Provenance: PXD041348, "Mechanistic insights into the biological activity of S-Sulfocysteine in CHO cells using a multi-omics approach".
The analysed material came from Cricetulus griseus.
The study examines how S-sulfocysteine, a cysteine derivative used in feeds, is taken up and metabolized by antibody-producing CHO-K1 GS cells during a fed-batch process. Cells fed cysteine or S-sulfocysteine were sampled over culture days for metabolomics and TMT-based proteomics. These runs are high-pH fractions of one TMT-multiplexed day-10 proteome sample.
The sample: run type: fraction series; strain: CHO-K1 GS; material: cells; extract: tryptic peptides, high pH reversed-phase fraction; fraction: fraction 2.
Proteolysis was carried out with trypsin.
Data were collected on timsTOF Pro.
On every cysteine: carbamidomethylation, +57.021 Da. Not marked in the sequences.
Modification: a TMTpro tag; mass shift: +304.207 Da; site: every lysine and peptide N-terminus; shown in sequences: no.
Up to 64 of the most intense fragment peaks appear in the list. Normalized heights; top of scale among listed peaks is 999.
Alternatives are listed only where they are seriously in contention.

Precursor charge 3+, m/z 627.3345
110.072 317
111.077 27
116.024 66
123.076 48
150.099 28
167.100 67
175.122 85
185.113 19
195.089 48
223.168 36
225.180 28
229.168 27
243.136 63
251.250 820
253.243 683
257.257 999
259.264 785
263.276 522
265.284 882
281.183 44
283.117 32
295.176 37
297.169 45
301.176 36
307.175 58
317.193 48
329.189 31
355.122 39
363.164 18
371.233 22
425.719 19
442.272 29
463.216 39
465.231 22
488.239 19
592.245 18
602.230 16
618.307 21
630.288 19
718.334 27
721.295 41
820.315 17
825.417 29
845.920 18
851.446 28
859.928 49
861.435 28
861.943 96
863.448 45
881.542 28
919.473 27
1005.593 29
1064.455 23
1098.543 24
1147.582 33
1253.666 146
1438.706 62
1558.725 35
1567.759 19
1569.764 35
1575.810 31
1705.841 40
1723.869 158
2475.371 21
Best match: HGEKVEECQR - 90%
Modifications: only the fixed ones
Cleavages seen: 5 of 9
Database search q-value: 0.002
Interpreted peaks:
- 175.12: y1
- 463.22: y3
- 592.25: y4
- 721.30: y5
- 1438.71: y9
- 442.27: b1
- 110.07: imm. H
- 111.08: imm. H iso1